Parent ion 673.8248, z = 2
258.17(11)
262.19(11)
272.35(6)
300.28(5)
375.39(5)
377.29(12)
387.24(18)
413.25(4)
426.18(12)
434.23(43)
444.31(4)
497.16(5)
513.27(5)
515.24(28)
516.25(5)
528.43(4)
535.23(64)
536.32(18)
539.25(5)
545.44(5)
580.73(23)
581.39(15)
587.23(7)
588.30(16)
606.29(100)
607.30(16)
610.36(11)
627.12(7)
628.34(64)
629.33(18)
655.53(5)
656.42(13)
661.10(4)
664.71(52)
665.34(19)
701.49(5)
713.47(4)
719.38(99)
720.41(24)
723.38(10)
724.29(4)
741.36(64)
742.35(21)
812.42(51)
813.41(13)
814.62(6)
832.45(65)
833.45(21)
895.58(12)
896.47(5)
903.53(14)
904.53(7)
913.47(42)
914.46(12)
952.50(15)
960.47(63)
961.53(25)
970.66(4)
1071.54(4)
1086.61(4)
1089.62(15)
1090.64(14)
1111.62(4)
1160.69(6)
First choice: DAAEGAILATGDDK
Probability correct: 99%
Not ruled out: none found
Modified residues: none
Elemental formula: C55H91N15O24
Calculated mass: 1345.6361 Da
Mass error: -0.8 ppm
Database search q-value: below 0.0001
Peak annotations: 258.17 (b3) | 262.19 (y2) | 377.29 (y3) | 387.24 (b4) | 426.18 (b5-H2O) | 434.23 (y4) | 444.31 (b5) | 497.16 (b6-H2O) | 515.24 (b6) | 516.25 (b6 isotope) | 535.23 (y5) | 536.32 (y5 isotope) | 545.44 (y11^2+) | 580.73 (y12^2+) | 588.30 (y6-H2O) | 606.29 (y6) | 607.30 (y6 isotope) | 610.36 (b7-H2O) | 628.34 (b7) | 629.33 (b7 isotope) | 664.71 (precursor-H2O^2+) | 701.49 (y7-H2O) | 713.47 (a8) | 719.38 (y7) | 720.41 (y7 isotope) | 723.38 (b8-H2O) | 724.29 (b8-H2O isotope) | 741.36 (b8) | 742.35 (b8 isotope) | 812.42 (b9) | 813.41 (b9 isotope) | 832.45 (y8) | 833.45 (y8 isotope) | 903.53 (y9) | 904.53 (y9 isotope) | 913.47 (b10) | 914.46 (b10 isotope) | 952.50 (b11-H2O) | 960.47 (y10) | 961.53 (y10 isotope) | 1071.54 (y11-H2O) | 1089.62 (y11) | 1160.69 (y12)

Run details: Organisms in this study: Bathymodiolus thermophilus and Bathymodiolus azoricus. Conditions of this sample: material: gill tissue. Proteins were digested with trypsin. Expect fragment mass errors of up to 0.5 m/z.